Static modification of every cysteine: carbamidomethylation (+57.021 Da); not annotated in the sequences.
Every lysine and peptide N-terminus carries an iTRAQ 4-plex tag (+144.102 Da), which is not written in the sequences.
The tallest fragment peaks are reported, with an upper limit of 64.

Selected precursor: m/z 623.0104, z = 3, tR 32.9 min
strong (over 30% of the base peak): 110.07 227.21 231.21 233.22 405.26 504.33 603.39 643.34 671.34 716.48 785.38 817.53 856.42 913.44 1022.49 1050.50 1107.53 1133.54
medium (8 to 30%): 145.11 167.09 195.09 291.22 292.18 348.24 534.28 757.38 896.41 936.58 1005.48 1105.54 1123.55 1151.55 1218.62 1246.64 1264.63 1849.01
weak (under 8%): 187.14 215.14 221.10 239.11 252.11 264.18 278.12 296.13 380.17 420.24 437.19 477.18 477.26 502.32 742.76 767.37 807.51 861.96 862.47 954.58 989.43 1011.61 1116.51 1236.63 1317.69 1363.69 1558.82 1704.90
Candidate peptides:
#1 FQGGHNAGHTLVVGGK (very high)
Modified residues: only the fixed ones | Molecular formula: C77[13C]6H131N25[15N]2O22 | Monoisotopic mass: 1866.0104 Da | Precursor mass error: -0.6 ppm | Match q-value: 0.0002 | Protein match: Adenylosuccinate synthetase (purA, Q5F9J5) | Protein positions: 34-49 | Order not fixed by the main ion series: none
Fragment annotation:
y4: 504.33
y3: 405.26
b10-H2O: 1133.54
b6: 785.38
b8: 913.44
y5: 603.39
imm H: 110.07
b7: 856.42
b5: 671.34
y6: 716.48
b9: 1050.50
a5: 643.34
y7: 817.53
y2: 348.24
b10: 1151.55
b4: 534.28
y1: 291.22
intact tag: 145.11
b11: 1264.63
a10: 1123.55
b1: 292.18
y8-H2O: 936.58
int. GH-CO: 167.09
int. GH: 195.09
a6: 757.38
b8-NH3: 896.41
b12: 1363.69
b2: 420.24
int. TL: 215.14
b3: 477.26
a11: 1236.63
int. HT: 239.11
y8: 954.58
int. TL-CO: 187.14
int. HN: 252.11
int. GHT-H2O: 278.12
a1: 264.18
int. QGGH: 380.17
y9: 1011.61
int. HT-H2O: 221.10
int. GHT: 296.13
b6-H2O: 767.37

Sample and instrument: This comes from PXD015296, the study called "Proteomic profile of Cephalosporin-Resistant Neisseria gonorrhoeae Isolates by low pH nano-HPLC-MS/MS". Sample species: Neisseria gonorrhoeae. Sample conditions: material: cells; medium: GC agar; time: 20 h growth; extract: whole-cell lysate, tryptic peptides; itraq channels: reference strain ATCC 49226 (114) and three cephalosporin-resistant clinical isolates (115, 116, 117). Protein cleavage by trypsin. Source instrument: Q Exactive.